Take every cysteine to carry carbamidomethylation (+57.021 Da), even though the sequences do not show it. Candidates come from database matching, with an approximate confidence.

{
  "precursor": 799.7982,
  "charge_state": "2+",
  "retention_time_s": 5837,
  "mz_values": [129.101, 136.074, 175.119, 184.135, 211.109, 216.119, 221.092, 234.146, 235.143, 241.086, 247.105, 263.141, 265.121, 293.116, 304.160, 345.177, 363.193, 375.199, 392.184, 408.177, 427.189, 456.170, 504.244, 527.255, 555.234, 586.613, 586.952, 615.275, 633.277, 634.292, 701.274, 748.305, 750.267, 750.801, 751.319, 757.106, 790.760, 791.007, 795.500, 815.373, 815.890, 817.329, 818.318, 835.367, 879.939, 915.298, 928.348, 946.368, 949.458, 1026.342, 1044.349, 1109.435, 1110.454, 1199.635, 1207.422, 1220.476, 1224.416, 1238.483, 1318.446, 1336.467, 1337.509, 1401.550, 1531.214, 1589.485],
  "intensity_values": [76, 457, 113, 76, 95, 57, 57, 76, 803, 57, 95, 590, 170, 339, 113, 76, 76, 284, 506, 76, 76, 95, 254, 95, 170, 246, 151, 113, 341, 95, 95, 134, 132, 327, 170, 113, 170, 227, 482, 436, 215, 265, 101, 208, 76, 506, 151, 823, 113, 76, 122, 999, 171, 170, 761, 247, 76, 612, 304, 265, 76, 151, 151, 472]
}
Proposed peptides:
  VYEYES[+79.9663]DEEAER (99%)
Modifications: phosphorylation on S6
Formula: C64H92N15O31P
Mass error: -0.2 ppm
Explained intensity: 65%
Bond coverage: 11 of 11
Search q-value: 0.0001
Measured neutral mass: 1597.582 Da
Order taken from the database: none
Identified fragments: {"imm(Y)": 136.074, "y1": 175.119, "a2": 235.143, "b2": 263.141, "int YE-CO": 265.121, "int YE": 293.116, "y2": 304.160, "y3": 375.199, "b3": 392.184, "y4": 504.244, "y9-H3PO4 2+": 555.234, "y5-H2O": 615.275, "y5": 633.277, "y11-H3PO4 2+": 701.274, "y6": 748.305, "y11 2+": 750.267, "precursor-H3PO4 2+": 750.801, "y7-H3PO4": 817.329, "y7": 915.298, "y8-H3PO4": 946.368, "y8-H2O": 1026.342, "y8": 1044.349, "y9-H3PO4": 1109.435, "y9": 1207.422, "b9": 1224.416, "y10-H3PO4": 1238.483, "y10-H2O": 1318.446, "y10": 1336.467, "y11-H3PO4": 1401.550}

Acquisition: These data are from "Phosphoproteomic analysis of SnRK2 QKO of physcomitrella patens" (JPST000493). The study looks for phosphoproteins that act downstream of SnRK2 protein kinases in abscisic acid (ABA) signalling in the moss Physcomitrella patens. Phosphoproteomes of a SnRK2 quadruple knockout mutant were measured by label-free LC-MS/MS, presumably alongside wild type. Conditions of this sample: organism: Physcomitrella patens. The peptides result from digestion with trypsin. Data acquired on TripleTOF 5600.